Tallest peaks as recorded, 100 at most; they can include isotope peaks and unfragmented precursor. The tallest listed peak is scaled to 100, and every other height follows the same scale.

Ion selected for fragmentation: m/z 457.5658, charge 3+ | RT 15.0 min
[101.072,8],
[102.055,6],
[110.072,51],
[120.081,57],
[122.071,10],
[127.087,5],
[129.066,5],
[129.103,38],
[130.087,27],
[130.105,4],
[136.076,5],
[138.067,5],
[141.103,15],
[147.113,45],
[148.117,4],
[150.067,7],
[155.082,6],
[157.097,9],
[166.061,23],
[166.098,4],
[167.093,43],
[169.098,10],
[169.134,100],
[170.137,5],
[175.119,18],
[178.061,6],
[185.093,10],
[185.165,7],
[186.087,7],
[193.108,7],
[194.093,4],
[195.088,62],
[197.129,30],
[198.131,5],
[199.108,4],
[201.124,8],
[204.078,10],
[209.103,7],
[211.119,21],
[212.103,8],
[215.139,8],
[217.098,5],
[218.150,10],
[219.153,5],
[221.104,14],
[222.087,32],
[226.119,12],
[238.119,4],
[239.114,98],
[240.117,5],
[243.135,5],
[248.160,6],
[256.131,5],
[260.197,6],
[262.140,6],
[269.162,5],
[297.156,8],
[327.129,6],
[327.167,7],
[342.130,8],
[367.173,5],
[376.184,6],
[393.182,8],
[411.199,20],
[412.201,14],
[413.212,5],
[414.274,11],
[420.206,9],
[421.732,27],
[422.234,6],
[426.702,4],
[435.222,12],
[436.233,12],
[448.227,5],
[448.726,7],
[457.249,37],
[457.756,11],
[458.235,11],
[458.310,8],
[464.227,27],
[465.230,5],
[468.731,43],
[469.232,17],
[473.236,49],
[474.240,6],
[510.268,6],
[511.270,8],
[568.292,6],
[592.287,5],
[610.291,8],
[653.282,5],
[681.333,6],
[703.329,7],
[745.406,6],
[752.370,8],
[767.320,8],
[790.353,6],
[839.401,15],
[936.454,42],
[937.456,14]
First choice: THPVPSAAHPNDK
Estimated probability: 0.99
Molecular formula: C59H91N19O19
Precursor error: +1.2 ppm
Share of listed intensity explained: 42%
Backbone bonds with an ion: 10 of 12
Protein's organism: Caenorhabditis elegans
Measured neutral mass: 1369.676 Da
Marked peaks: 110.072 (Imm-H), 129.103 (y1-H2O), 130.087 (y1-NH3), 130.105 (y1-H2O+i), 147.113 (y1), 148.117 (y1+i), 211.119 (a2), 221.104 (b2-H2O), 238.119 (int PSA-H2O), 239.114 (b2), 240.117 (b2+i), 256.131 (int PSA), 262.140 (y2), 327.129 (int PND), 327.167 (int PSAA), 367.173 (int SAAH), 376.184 (y3), 411.199 (y8-H2O^2), 420.206 (y8^2), 464.227 (int PSAAH), 465.230 (int PSAAH+i), 468.731 (y9^2), 469.232 (y9^2+i), 473.236 (y4), 474.240 (y4+i), 592.287 (y5-H2O), 610.291 (y5), 681.333 (y6), 752.370 (y7), 839.401 (y8), 936.454 (y9), 937.456 (y9+i)

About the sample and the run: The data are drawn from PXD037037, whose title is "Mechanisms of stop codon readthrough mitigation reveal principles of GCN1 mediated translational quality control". The study's record names Caenorhabditis elegans and Homo sapiens. Protein cleavage by trypsin. Instrument used: Q Exactive HF. Fragmentation used: HCD.